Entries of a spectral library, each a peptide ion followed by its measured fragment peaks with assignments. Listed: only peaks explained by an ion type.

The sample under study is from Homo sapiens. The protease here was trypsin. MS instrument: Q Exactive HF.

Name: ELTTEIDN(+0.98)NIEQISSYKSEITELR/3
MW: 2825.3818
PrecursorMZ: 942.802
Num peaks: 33
203.103 15 int TT
215.139 61 a2
225.123 14 b2-H2O
231.097 17 int TE
243.134 34 b2
288.203 19 y2
314.135 20 int TTE-H2O
326.171 26 b3-H2O
332.145 14 int TTE
344.182 18 b3
427.219 22 b4-H2O
518.294 13 y4
556.263 21 b5-H2O
574.274 16 b5
656.840 10 y11 2+
777.414 11 y13 2+
841.935 20 y14 2+
847.453 26 y7
898.479 16 y15 2+
955.497 35 y16 2+
975.551 14 y8
1013.014 54 y17 2+
1062.020 14 y18-NH3 2+
1070.526 100 y18 2+
1127.067 60 y19 2+
1191.591 26 y20 2+
1225.640 14 y10
1242.119 26 y21 2+
1292.648 15 y22 2+
1312.677 48 y11
1425.763 19 y12
1553.823 16 y13
1682.861 17 y14
Estimated confidence: 0.90
Runners-up: ELTTEIDNN(+0.98)IEQISSYKSEITELR 0.10